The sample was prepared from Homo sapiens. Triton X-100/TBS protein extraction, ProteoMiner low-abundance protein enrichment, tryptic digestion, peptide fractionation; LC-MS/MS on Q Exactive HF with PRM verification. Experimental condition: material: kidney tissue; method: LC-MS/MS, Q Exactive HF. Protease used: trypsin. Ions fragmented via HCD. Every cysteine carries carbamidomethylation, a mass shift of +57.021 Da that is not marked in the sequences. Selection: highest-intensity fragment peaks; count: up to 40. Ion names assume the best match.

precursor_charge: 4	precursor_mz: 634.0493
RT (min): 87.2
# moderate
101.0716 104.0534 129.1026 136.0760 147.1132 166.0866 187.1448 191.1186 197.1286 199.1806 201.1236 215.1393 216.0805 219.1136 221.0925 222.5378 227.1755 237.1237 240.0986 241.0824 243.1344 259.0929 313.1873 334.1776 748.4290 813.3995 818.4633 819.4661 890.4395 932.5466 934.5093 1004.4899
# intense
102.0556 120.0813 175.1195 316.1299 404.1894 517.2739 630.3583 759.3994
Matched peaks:
- 175.1195: y1+
- 404.1894: y3+
- 517.2739: y4+
- 630.3583: y5+
- 759.3994: y6+
- 890.4395: y7+
- 1004.4899: y8+
- 313.1873: b3+
- 813.3995: b7+
- 101.0716: Q immonium
- 102.0556: E immonium
- 104.0534: M immonium
Interpretation: IAQLEEELEEEQSNMELLNDR picked at isotope +1 - good, 90%
Mods: none
Theoretical neutral mass: 2531.1697 Da
Intensity explained: 44%
Bond coverage: 9 of 20
From protein: Myosin-10 (MYH10, P35580)
Position in protein: 1738-1758
Taxon: Homo sapiens
Measured neutral mass: 2532.168 Da (M+1 peak)
Order taken from the database: I1-Q3, L4-E7, L8-S13, N19-D20